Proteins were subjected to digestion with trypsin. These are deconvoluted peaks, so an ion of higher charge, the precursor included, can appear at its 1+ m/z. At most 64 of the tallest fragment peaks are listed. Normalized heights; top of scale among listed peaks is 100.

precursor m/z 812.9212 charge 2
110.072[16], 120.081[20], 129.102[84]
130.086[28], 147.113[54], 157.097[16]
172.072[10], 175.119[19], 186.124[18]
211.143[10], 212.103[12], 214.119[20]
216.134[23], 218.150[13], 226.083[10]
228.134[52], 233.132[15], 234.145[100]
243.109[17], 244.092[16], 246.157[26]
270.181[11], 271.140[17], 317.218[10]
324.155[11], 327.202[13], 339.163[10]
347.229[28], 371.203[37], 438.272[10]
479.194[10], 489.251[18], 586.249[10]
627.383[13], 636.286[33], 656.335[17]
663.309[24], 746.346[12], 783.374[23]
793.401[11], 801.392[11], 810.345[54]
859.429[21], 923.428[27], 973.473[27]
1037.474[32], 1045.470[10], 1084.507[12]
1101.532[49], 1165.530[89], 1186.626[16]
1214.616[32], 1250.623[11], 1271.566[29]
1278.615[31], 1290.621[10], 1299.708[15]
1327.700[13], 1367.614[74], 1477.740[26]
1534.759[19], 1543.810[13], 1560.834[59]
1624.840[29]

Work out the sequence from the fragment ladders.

Precursor m/z 812.9212, charge 2+, neutral mass 1623.828 Da.

y series (read from the C-terminus; start 19.018, water plus a proton):
y1 147.113: +128.095 = K
y2 234.145: +87.032 = S
y3 347.229: +113.084 = L/I
Step from the last y ion to MH+: 1277.61 = residues left unassigned

b series, read from the N-terminus, beginning at a proton (1.007):
b? 371.203: +370.196 = residues left unassigned
b? 663.309: +292.106 = tentatively E + Y, order unknown
b? 810.345: +147.036 = M(+15.99)
b? 923.428: +113.083 = L/I
b? 1037.474: +114.046 = N
b? 1165.530: +128.056 = Q
b? 1278.615: +113.085 = L/I
(MH+ - H2O) less the final b ion: 328.21 = residues left unassigned

These singly charged ions give only part of the sequence: [gap 370.196][gap 292.106]M(+15.99)LNQLLSK. Any L could be I.

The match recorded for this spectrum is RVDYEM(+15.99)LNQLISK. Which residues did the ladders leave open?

The gap of 370.196 is RVD, calculated 370.196.
The gap of 292.106 is YE, calculated 292.106.
Peptide mass: 1623.829 Da (calculated).

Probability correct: 99%
Fragment ions: 129.102 [y1-H2O+], 130.086 [y1-NH3+], 147.113 [y1+], 216.134 [y2-H2O+], 234.145 [y2+], 347.229 [y3+], 371.203 [b3+], 663.309 [b5+], 746.346 [b6-CH4SO+], 810.345 [b6+], 859.429 [b7-CH4SO+], 923.428 [b7+], 973.473 [b8-CH4SO+], 1037.474 [b8+], 1101.532 [b9-CH4SO+], 1165.530 [b9+], 1214.616 [b10-CH4SO+], 1250.623 [a10+], 1278.615 [b10+], 1327.700 [b11-CH4SO+], 1624.840 [precursor+]